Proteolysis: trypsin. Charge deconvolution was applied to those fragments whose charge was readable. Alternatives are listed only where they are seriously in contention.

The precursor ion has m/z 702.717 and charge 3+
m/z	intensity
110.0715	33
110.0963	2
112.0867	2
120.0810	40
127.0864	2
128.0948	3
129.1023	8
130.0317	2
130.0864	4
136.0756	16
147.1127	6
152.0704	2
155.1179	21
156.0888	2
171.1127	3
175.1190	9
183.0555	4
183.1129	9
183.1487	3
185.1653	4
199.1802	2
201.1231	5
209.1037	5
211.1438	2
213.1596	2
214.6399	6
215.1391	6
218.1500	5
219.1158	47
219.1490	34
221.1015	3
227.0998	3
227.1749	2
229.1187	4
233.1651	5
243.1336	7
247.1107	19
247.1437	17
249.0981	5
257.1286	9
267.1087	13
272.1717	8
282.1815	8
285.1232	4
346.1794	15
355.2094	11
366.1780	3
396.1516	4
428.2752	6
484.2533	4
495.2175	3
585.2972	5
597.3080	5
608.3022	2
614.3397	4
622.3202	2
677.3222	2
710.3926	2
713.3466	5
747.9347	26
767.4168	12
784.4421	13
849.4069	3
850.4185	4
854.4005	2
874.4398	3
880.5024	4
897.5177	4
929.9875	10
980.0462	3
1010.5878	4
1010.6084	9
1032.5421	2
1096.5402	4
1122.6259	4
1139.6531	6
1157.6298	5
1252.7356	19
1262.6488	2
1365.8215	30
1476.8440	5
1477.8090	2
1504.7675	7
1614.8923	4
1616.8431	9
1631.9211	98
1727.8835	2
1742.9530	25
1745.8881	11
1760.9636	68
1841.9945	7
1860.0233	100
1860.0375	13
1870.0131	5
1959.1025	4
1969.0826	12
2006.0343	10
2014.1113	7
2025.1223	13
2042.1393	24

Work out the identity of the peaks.
Imm-H 110.07, Imm-R-NH3 112.09, internal-LG 171.11, y1 175.12, b2-CH4SO 183.11, internal-IL-CO 199.18, internal-VE-CO 201.12, y3++ 214.64, internal-EI-CO 215.14, a2 219.12, internal-IL 227.17, internal-VE 229.12, internal-EI 243.13, b2 247.11, internal-EH-H2O 249.10, internal-EH 267.11, y2 272.17, b3-CH4SO 282.18, b3 346.18, y6-H2O++ 355.21, internal-VEH 366.18, internal-EHE 396.15, y3 428.28, b8++ 484.25, internal-VEHE 495.22, y5-NH3 597.31, y5 614.34, b6-CH4SO 677.32, y6-NH3 710.39, y13++ 747.93, y7-NH3 767.42, y7 784.44, b7 854.40, y8-NH3 880.50, y8 897.52, y17++ 980.05, y9 1010.61, b9-CH4SO 1032.54, b9 1096.54, y10-NH3 1122.63, y10 1139.65, y11 1252.74, y12 1365.82, y13-H2O 1476.84, y14-NH3 1614.89, y14 1631.92, y15-H2O 1742.95, y15 1760.96, y16 1860.04, y17 1959.10

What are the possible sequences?
M(+15.99)VVEHEILELLGLGERPR (confidence 0.99)